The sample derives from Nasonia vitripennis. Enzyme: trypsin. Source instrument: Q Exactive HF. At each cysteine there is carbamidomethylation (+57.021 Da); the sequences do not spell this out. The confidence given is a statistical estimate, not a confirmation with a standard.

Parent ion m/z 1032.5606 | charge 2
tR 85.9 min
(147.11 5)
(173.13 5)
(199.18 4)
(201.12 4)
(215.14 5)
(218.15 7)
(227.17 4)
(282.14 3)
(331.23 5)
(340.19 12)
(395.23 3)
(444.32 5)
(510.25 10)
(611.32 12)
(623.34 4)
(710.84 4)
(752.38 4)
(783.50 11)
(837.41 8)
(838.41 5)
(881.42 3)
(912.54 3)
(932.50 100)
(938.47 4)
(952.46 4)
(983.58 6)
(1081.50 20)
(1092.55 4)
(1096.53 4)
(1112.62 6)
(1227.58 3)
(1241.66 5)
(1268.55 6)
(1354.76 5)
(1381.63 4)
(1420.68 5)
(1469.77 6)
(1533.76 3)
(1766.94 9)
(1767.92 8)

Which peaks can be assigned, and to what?
147.11 -> y1+, 218.15 -> y2+, 331.23 -> y3+, 444.32 -> y4+, 783.50 -> y7+, 912.54 -> y8+, 983.58 -> y9+, 1112.62 -> y10+, 1241.66 -> y11+, 1354.76 -> y12+, 1469.77 -> y13+, 1766.94 -> y16+, 932.50 -> y17++, 201.12 -> b2+, 395.23 -> b4+, 173.13 -> a2+, 199.18 -> int LL-CO, 227.17 -> int LL, 282.14 -> int PPS, 340.19 -> int EPL, 510.25 -> int PPSLD, 623.34 -> int PPSLDL

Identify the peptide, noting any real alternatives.
SLPPSLDLEEAEPLELLAK - almost certain, 99%

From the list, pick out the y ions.
y1, y2, y3, y4, y7, y8, y9, y10, y11, y12, y13, y16 and y17.

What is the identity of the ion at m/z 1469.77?
That peak, m/z 1469.77, is y13+: the last 13 residues (DLEEAEPLELLAK), charge 1+.